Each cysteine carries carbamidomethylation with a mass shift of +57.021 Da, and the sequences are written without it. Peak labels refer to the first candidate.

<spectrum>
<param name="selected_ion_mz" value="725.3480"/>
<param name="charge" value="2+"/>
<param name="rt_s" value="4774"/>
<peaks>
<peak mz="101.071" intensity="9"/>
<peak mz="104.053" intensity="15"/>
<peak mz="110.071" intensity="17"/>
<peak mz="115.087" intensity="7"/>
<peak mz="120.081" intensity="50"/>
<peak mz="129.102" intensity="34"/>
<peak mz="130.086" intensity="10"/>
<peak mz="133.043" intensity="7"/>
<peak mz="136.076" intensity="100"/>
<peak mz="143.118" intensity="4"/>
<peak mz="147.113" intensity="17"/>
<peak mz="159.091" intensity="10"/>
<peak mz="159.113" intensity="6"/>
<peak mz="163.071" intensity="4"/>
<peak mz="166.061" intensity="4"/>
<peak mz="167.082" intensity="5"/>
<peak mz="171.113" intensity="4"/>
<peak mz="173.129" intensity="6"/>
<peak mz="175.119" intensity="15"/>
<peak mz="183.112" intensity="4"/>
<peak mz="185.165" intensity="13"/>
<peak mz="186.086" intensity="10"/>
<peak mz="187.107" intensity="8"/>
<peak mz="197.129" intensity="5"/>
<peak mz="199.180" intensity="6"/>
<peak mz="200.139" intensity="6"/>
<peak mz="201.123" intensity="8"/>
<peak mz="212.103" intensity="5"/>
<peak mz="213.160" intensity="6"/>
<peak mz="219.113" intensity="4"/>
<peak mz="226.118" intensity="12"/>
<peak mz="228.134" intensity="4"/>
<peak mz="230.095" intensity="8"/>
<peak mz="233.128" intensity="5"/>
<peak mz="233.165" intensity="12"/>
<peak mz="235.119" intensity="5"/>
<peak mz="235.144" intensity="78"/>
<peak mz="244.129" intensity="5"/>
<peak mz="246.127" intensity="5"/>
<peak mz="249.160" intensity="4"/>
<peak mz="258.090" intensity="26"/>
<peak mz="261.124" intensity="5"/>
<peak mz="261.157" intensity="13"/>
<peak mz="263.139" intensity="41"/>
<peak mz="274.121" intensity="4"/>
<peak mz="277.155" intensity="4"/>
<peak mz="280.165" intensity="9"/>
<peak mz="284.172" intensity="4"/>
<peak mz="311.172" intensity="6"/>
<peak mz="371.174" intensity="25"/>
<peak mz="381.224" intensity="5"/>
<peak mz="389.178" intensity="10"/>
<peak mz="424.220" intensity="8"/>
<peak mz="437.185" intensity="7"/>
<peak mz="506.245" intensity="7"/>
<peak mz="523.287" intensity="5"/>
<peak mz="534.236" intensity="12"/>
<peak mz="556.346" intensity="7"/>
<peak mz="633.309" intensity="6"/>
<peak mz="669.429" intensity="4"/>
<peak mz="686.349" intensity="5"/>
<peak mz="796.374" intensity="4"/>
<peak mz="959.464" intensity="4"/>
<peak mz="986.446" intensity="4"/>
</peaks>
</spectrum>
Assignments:
147.113 → y1 +K
261.157 → y2 +N
424.220 → y3 +Y
523.287 → y4 +V
686.349 → y5 +Y
959.464 → y7 +CL
263.139 → b2 +VY
129.102 → y1-H2O
130.086 → y1-NH3
244.129 → y2-NH3
235.144 → a2
371.174 → int. PCL
437.185 → int. CLY
534.236 → int. PCLY
633.309 → int. PCLYV
796.374 → int. PCLYVY
104.053 → imm(M)
133.043 → imm(C(cam))
136.076 → imm(Y)
Rank 1: VYMPCLYVYNK
Confidence: 0.99
Mods: only the fixed ones; Molecular formula: C68H100N14O17S2; Calculated monoisotopic mass: 1448.6832 Da; Mass error: -1.2 ppm; Backbone bonds with an ion: 7 of 10; Protein match: Developmentally-regulated GTP-binding protein 2 (DRG2, P55039); Order not fixed by the main ion series: V1-Y2, M3-P4, C5-L6

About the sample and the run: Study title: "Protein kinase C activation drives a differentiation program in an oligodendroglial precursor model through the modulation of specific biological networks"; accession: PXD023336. This one is from Homo sapiens. The sample: strain: MO3.13 oligodendroglial cell line; material: cells; treatment: untreated control; medium: DMEM high glucose with 10% FBS. The proteins underwent trypsin digestion. The measurements used Q Exactive as the mass spectrometer and HCD for fragmentation.